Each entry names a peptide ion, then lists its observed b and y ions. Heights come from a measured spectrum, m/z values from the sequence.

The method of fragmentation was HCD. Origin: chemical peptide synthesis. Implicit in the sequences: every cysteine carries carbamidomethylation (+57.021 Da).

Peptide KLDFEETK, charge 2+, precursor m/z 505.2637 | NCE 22
147.113=23 <y1+>
242.186=13 <b2+>
248.160=100 <y2+>
357.213=12 <b3+>
377.203=7 <y3+>
504.282=4 <b4+>
633.324=5 <b5+>
653.314=10 <y5+>
762.367=15 <b6+>
768.341=19 <y6+>
881.425=14 <y7+>

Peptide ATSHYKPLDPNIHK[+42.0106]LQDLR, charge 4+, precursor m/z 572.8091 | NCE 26
173.092=13 <b2+>
175.119=3 <y1+>
288.203=100 <y2+>
397.183=3 <b4+>
407.743=5 <y6++>
425.910=11 <y10+++>
449.743=12 <b8++>
476.272=5 <y7++>
492.253=5 <b13+++>
507.256=42 <b9++>
531.289=13 <y4+>
534.298=22 <y13+++>
548.955=32 <b14+++>
560.246=6 <b5+>
629.336=4 <b16+++>
638.362=97 <y10++>
644.373=18 <y5+>
667.678=98 <b17+++>
669.346=14 <b12++>
677.037=18 <y16+++>
688.341=12 <b6+>
695.875=19 <y11++>
706.048=54 <y17+++>
737.875=12 <b13++>
752.418=6 <y12++>
800.944=33 <y13++>
814.478=15 <y6+>
1013.505=5 <b9+>

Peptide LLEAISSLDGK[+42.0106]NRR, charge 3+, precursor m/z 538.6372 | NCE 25
227.175=10 <b2+>
336.699=3 <y5++>
356.218=2 <b3+>
427.255=2 <b4+>
494.270=2 <y8++>
537.786=13 <y9++>
594.328=11 <y10++>
629.847=23 <y11++>
672.390=1 <y5+>
694.368=100 <y12++>
750.910=16 <y13++>

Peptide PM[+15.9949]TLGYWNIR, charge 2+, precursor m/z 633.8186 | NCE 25
175.119=11 <y1+>
245.095=78 <b2+>
346.143=28 <b3+>
402.246=11 <y3+>
459.227=17 <b4+>
585.292=11 <y9++>
588.325=22 <y4+>
751.389=17 <y5+>
808.410=83 <y6+>
921.494=33 <y7+>
1022.542=100 <y8+>
1169.577=11 <y9+>

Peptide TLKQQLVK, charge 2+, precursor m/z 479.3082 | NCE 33
147.113=47 <y1+>
215.139=14 <b2+>
244.166=2 <y4++>
246.181=19 <y2+>
300.179=5 <b5++>
343.234=4 <b3+>
356.721=2 <b6++>
359.265=9 <y3+>
372.242=40 <y6++>
428.784=19 <y7++>
471.293=10 <b4+>
487.324=13 <y4+>
599.351=22 <b5+>
615.382=44 <y5+>
712.435=12 <b6+>
743.477=100 <y6+>
811.504=3 <b7+>
856.561=5 <y7+>

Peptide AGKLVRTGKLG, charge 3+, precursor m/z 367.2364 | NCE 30
129.066=16 <b2+>
189.123=38 <y2+>
257.161=5 <b3+>
313.211=4 <b6++>
316.198=3 <y6++>
317.218=2 <y3+>
365.732=26 <y7++>
370.245=14 <b4+>
374.240=3 <y4+>
422.274=100 <y8++>
456.293=24 <b9++>
469.313=6 <b5+>
475.287=4 <y5+>
486.322=25 <y9++>
512.835=2 <b10++>
514.832=48 <y10++>
631.389=9 <y6+>
730.457=22 <y7+>
843.541=27 <y8+>

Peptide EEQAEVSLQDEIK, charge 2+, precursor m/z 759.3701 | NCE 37
147.113=62 <y1+>
259.092=27 <b2+>
260.197=35 <y2+>
387.151=27 <b3+>
389.239=22 <y3+>
504.266=41 <y4+>
632.325=32 <y5+>
745.409=17 <y6+>
832.441=100 <y7+>
931.509=57 <y8+>
1060.552=43 <y9+>
1131.589=21 <y10+>